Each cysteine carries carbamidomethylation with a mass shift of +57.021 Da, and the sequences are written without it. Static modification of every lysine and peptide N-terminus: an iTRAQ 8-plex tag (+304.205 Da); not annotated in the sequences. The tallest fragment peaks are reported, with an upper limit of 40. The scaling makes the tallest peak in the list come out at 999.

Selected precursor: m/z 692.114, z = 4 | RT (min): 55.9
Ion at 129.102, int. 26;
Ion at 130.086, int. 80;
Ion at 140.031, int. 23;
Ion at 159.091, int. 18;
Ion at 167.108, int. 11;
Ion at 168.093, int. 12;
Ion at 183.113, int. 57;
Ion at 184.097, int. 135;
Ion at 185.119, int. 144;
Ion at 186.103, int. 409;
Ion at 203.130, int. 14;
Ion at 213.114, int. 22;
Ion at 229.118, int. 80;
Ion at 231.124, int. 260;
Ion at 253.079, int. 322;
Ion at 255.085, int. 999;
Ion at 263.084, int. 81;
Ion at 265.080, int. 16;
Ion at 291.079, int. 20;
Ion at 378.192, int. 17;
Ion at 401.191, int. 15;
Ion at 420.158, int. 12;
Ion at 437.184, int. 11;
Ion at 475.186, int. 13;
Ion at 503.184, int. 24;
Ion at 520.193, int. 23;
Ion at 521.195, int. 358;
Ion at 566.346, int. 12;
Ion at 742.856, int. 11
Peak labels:
ion	m/z
y2 +DK	566.346
b11-H2O++	742.856
Imm-W	159.091
Putative peptide: HQDQLMASAESVLGEWLDK
Match probability: 60%
Other candidates: other [40%]

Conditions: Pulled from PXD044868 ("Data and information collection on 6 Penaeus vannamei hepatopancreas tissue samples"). In terms of species, the sample is from Penaeus vannamei. Conditions of this sample: material: hepatopancreas; treatment: white spot syndrome virus infection; time: 12 h post infection. The digest was prepared with trypsin. Spectrometer: Q Exactive HF.